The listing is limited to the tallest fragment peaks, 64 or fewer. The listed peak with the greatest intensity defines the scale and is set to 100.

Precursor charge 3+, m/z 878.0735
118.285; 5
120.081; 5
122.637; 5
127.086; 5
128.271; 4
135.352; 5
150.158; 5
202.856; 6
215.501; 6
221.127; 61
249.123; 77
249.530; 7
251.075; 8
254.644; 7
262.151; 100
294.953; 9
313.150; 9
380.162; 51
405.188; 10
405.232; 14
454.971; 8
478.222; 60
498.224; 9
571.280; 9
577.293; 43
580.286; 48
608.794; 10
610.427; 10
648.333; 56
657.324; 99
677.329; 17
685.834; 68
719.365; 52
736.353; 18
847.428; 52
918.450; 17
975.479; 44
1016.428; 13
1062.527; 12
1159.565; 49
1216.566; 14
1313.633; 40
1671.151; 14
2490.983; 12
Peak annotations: 262.151 y2 +SR, 478.222 y4 +TD, 577.293 y5 +V, 648.333 y6 +A, 719.365 y7 +A, 847.428 y8 +Q, 918.450 y9 +A, 975.479 y10 +G, 1062.527 y11 +S, 1159.565 y12 +P, 580.286 y12^2, 608.794 y13^2 +G, 1313.633 y14 +P, 657.324 y14^2, 685.834 y15^2 +G, 736.353 y16^2 +T, 249.123 b2 +TF, 380.162 b3 +M, 571.280 y12-H2O^2, 677.329 y15-NH3^2, 1016.428 b9-NH3, 221.127 a2, 313.150 int. TGPG, 120.081 imm(F)
First choice: TFMFYNTGAQTGPGPSGAQAAVTDSR (99%)
Modifications: none | Molecular formula: C113H170N32O39S | Calculated mass: 2631.2024 Da | Precursor mass error: -1.4 ppm | Bond coverage: 16 of 25 | Organism: Homo sapiens

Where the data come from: Material from Homo sapiens was analysed. Fragmentation method: HCD.